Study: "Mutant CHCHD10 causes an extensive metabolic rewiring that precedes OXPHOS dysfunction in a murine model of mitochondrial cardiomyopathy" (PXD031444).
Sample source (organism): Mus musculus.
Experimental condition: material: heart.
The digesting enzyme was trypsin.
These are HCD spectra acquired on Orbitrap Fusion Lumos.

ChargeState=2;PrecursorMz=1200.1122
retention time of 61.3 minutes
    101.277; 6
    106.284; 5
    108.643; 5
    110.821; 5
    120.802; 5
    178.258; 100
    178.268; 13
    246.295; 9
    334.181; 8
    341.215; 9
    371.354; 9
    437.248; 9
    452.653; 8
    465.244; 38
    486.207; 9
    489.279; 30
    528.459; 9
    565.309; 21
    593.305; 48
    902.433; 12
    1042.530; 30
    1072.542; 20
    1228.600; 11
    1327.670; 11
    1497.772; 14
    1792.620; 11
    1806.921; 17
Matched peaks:
489.279	y4
1042.530	y9
1228.600	y10 +W
1327.670	y11 +V
1497.772	y13 +AV
1806.921	y16 +PPD
465.244	b1 +[TMTpro]-C[Carbamidomethyl]
593.305	b2 +Q
902.433	b5 +PPD
1072.542	b7 +AV
437.248	a1
565.309	a2
Proposed peptide: [TMTpro]-C[Carbamidomethyl]QPPDAVVWPQNVDQVSR [0.90]
Modifications: a TMTpro tag on the N-terminus and carbamidomethylation on C1 | Calculated mass: 2398.2024 Da | Error: +3.1 ppm | Intensity explained: 55% | Bond coverage: 7 of 17 | From protein: Probable D-lactate dehydrogenase, mitochondrial (Ldhd, Q7TNG8)